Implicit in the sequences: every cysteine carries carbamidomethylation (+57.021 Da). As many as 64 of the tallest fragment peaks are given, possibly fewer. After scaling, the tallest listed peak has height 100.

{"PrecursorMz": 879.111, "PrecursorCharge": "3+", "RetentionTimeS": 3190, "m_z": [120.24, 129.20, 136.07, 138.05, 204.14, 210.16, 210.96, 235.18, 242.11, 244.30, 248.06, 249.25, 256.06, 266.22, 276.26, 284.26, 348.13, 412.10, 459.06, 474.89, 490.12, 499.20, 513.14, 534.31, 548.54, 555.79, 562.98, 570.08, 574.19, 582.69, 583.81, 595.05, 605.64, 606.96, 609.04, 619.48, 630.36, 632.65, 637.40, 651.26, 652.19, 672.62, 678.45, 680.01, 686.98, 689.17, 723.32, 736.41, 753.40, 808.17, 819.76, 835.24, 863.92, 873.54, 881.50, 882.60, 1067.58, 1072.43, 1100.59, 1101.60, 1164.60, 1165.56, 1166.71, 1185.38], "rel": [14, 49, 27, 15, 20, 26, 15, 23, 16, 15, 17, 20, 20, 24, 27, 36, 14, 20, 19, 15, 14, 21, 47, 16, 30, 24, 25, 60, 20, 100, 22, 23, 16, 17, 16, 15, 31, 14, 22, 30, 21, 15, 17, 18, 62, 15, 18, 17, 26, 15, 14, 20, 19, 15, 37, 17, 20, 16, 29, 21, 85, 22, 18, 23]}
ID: RKAFCSFQIYAVPWQGTM(ox)TLSK
Confidence: 90%
Alternative assignments: -
Explained intensity: 41%; Protein match: Cystatin-C (CST3, P01034); Position in protein: 119-140; Order taken from the database: R1-Q8, G16-K22
Matched peaks: Imm-F = 120.24, a1 or y1-H2O = 129.20, Imm-Y = 136.07, b8 2+ = 513.14, y9 2+ = 534.31, b9 2+ = 570.08, y10 2+ = 582.69, y11 2+ = 632.65, b10 2+ = 651.26, b11 2+ = 686.98, b12 2+ or y7-NH3 = 736.41, y7 = 753.40, y8 = 881.50, y8 isotope = 882.60, y9 = 1067.58, y10 = 1164.60, y10 isotope = 1165.56

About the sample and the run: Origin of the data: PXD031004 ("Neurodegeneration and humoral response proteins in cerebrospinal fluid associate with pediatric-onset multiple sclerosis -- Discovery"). The origin of the sample is Homo sapiens. The sample: material: cerebrospinal fluid; time: first demyelinating attack. Proteins were cut into peptides with trypsin. The spectra were recorded on Orbitrap Fusion. Expect fragment mass errors of up to 0.5 m/z.